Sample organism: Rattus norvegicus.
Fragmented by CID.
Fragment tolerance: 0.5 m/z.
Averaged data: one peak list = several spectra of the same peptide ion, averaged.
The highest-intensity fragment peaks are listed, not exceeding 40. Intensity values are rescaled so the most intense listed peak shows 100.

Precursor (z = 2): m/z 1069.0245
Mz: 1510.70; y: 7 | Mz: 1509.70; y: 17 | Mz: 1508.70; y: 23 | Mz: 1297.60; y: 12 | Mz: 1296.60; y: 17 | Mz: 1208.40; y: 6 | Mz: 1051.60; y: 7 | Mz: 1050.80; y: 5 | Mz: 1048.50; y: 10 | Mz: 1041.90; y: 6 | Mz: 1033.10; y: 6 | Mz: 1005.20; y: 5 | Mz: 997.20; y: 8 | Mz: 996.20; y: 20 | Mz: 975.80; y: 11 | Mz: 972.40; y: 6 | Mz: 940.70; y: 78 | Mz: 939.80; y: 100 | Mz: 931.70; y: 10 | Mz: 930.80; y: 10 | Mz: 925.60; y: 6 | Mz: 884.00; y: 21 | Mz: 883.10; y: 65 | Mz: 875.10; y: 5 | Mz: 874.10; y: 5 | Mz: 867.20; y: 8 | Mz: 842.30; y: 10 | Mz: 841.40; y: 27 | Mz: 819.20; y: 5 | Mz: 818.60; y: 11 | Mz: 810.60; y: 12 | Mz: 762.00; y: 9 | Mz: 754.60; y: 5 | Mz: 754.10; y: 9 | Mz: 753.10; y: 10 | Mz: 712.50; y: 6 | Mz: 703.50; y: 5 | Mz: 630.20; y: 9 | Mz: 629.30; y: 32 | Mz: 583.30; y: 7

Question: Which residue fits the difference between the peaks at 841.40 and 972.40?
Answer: The two peaks differ by 131.00; this matches methionine (M), residue mass 131.04.

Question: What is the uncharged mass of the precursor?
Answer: (m/z − 1.00728) × 2 = 2136.034 Da.

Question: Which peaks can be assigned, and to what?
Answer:
y10++ 583.30
y11 +M 1296.60
y13 +PD 1508.70
b5 629.30
b7 +PD 841.40
b8 +M 972.40
b10 +VH 1208.40
b12++ +NT 712.50
b13++ +V 762.00
b14++ +L 818.60
b15++ +E 883.10
b17++ +LI 996.20
y9-H2O 1048.50
y16++ or b16++ 939.80
b5 isotope 630.20
b7 isotope 842.30
y11 isotope 1297.60
y13 isotope 1509.70

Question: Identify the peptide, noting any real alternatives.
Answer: C[Pyro-carbamidomethyl]DVRDPDMVHNTVLELIK, confident